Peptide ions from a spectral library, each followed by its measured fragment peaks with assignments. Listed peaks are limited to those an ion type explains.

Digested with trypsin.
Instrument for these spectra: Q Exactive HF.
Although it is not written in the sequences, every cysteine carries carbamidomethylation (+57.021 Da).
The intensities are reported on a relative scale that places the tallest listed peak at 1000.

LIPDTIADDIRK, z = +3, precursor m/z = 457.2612
129.102|126 "y1-H2O"
130.087|67 "y1-NH3"
147.113|108 "y1"
185.092|197 "internal-PD-CO"
187.144|115 "internal-TI-CO"
199.180|1000 "a2"
208.653|63 "y3++"
213.087|475 "internal-PD"
215.139|51 "internal-TI"
217.081|56 "internal-DT"
227.176|186 "b2"
266.166|61 "y4++"
296.123|156 "internal-PDT-H2O"
303.212|64 "y2"
314.134|430 "internal-PDT"
381.871|219 "y10+++"
415.741|51 "y7++"
416.298|379 "y3"
427.222|54 "internal-IPDT"
466.263|81 "y8++"
523.776|76 "y9++"
531.323|131 "y4"
572.305|233 "y10++"
646.354|131 "y5"
717.390|609 "y6"
830.474|213 "y7"
931.521|297 "y8"
1046.546|307 "y9"
Certainty: 99%

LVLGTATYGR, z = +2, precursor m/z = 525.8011
136.076|389 "Y immonium"
158.093|60 "y1-NH3"
171.113|52 "internal-LG"
175.120|203 "y1"
185.165|1000 "a2"
213.160|490 "b2"
325.668|44 "y6-H2O++"
354.180|63 "y7-H2O++"
410.722|52 "y8-H2O++"
496.252|115 "y4"
567.291|130 "y5"
668.336|151 "y6"
725.358|662 "y7"
820.434|92 "y8-H2O"
821.415|88 "y8-NH3"
838.440|929 "y8"
Certainty: 99%

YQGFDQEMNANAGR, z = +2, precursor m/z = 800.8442
120.081|130 "F immonium"
136.076|1000 "Y immonium"
232.142|72 "y2"
275.102|111 "b2-NH3"
292.129|366 "b2"
303.178|55 "y3"
349.151|265 "b3"
417.223|101 "y4"
488.260|102 "y5"
602.300|166 "y6"
733.339|347 "y7"
862.381|263 "y8"
973.423|170 "y9-NH3"
990.445|385 "y9"
1105.474|403 "y10"
1252.542|131 "y11"
1292.539|110 "y12-NH3"
1309.567|781 "y12"
Certainty: 99%

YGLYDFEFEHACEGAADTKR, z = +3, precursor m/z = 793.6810
120.081|179 "F immonium"
136.076|1000 "Y immonium"
175.120|225 "y1"
193.097|75 "a2"
221.092|378 "b2"
235.109|90 "internal-DF-CO"
263.105|76 "internal-DF"
334.180|146 "b3"
404.263|177 "y3"
608.280|122 "y11++"
718.380|94 "y7"
746.346|162 "y13++"
847.417|104 "y8"
884.398|265 "y15++"
941.907|342 "y16++"
1007.465|199 "y9"
1023.432|387 "y17++"
1078.499|238 "y10"
1079.960|97 "y18++"
1108.499|226 "y19++"
1215.560|207 "y11"
Certainty: 99%

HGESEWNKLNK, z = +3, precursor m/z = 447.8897
129.102|950 "y1-H2O"
130.086|257 "y1-NH3"
147.113|336 "y1"
159.091|1000 "W immonium"
195.088|232 "b2"
243.146|107 "y2-H2O"
261.155|189 "y2"
324.129|140 "b3"
374.240|114 "y3"
393.154|153 "b4-H2O"
411.163|192 "b4"
512.211|104 "a5"
522.193|205 "b5-H2O"
540.204|376 "b5"
616.377|145 "y5"
Certainty: 99%